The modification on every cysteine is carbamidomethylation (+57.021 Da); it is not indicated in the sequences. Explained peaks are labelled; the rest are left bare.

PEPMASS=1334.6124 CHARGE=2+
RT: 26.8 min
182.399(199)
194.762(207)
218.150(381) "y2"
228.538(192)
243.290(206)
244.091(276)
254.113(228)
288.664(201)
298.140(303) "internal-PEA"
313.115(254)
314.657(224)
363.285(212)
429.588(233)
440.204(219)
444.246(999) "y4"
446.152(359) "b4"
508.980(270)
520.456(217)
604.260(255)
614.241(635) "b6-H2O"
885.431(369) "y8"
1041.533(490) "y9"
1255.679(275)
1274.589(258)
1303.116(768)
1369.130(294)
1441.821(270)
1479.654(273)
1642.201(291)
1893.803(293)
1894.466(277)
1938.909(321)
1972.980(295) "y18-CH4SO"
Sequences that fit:
1. SDNESVVSNGNM(ox)YTIRPNTEPEAK, 90%
Modified residues: oxidation on M12; Chemical formula: C109H174N32O44S; Bond coverage: 5 of 23; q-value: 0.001

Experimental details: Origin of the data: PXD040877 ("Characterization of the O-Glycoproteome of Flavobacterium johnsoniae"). Species: Flavobacterium johnsoniae UW101. Sample details: strain: UW101; extract: SDS-PAGE gel bands, trypsin digest. Proteolytic enzyme: trypsin. Acquisition was done on Orbitrap Fusion Lumos.